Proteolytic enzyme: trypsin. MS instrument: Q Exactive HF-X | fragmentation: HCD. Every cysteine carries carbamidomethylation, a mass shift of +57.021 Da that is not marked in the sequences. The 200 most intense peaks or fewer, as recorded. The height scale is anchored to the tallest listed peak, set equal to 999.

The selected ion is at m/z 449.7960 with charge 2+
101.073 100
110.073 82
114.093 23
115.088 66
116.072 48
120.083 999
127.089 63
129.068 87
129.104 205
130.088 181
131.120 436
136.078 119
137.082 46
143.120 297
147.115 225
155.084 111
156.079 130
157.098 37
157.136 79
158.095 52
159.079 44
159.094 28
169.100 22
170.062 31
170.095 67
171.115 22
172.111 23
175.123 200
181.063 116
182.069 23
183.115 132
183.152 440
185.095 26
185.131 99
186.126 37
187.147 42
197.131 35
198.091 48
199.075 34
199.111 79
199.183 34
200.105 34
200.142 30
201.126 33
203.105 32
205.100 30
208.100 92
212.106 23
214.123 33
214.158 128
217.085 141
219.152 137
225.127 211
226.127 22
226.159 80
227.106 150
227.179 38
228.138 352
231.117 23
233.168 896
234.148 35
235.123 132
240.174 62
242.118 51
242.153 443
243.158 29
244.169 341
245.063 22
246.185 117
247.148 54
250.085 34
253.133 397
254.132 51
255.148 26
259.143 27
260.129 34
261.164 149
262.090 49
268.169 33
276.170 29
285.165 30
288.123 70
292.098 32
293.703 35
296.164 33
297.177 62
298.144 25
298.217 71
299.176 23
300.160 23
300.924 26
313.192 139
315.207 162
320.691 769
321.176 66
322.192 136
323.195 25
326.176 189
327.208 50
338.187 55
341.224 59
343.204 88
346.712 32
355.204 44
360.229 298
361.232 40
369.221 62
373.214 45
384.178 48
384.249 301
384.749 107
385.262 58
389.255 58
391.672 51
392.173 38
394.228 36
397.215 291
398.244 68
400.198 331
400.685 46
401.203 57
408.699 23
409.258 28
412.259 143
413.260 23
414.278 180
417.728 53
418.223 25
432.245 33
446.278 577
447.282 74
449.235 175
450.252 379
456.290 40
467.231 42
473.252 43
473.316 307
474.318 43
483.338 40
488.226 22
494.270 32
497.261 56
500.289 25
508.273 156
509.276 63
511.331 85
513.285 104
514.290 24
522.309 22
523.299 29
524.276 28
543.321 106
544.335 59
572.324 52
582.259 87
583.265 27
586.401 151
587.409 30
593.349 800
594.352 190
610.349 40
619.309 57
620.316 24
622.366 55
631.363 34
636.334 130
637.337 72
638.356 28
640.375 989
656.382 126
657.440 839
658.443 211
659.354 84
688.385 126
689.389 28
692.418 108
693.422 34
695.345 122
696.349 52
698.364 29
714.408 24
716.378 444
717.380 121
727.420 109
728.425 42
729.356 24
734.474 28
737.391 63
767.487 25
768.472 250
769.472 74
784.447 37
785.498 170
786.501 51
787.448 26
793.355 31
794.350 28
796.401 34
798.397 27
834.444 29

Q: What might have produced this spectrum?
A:
1) IQAIINVK (prob. 0.99)

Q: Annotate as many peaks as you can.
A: 101.07: imm. Q, 129.10: y1-H2O, 130.09: y1-NH3, 147.12: y1, 214.16: a2, 225.13: b2-NH3, 242.15: b2, 243.16: b2 iso1, 246.19: y2, 293.70: y5++, 296.16: b3-NH3, 313.19: b3, 343.20: y3-NH3, 360.23: y3, 361.23: y3 iso1, 456.29: y4-NH3, 473.32: y4, 474.32: y4 iso1, 586.40: y5, 587.41: y5 iso1, 657.44: y6, 658.44: y6 iso1, 734.47: b7-H2O, 768.47: y7-NH3, 769.47: y7-NH3 iso1, 785.50: y7, 786.50: y7 iso1

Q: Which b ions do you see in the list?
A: b2 and b3.

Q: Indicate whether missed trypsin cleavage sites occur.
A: None were missed.

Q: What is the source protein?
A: DNA gyrase subunit A (gyrA, A0A2R8A4Q2, Carnobacterium divergens), residues 598 to 605 (other genes whose proteins hold it: 1).

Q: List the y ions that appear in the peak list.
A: y1, y2, y3, y4, y5, y6 and y7.